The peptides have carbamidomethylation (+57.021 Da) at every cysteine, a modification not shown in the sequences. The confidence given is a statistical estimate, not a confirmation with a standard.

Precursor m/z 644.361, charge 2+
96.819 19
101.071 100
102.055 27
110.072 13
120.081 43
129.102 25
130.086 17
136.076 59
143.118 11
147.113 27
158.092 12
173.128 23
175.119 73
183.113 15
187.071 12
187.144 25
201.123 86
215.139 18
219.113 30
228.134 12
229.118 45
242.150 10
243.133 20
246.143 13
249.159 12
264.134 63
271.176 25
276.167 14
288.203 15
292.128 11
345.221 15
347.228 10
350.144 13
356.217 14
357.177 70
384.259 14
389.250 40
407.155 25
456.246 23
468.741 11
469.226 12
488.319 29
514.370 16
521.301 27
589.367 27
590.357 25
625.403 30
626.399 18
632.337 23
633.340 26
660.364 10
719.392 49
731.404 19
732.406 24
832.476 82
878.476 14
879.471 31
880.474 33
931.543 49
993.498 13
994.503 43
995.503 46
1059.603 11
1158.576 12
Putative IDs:
1. DLQVIEATATVK	99%
Modified residues: none
Calculated monoisotopic mass: 1286.7082 Da
Explained intensity: 37%
Cleavages seen: 6 of 11
Observed mass: 1286.707 Da
Fragment ions: 101.071 Imm-Q; 102.055 Imm-E; 129.102 y(1)-18; 130.086 y(1)-17; 147.113 y(1); 201.123 a(2); 229.118 b(2); 347.228 y(3); 357.177 b(3); 456.246 b(4); 521.301 y(10)-18^2; 719.392 y(7); 832.476 y(8); 931.543 y(9); 1059.603 y(10)

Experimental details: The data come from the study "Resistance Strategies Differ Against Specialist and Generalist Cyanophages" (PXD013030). Recorded for this sample: organism: Synechococcus; treatment: uninfected. Digestion of the proteins employed trypsin. Data were collected with HCD fragmentation on Q Exactive.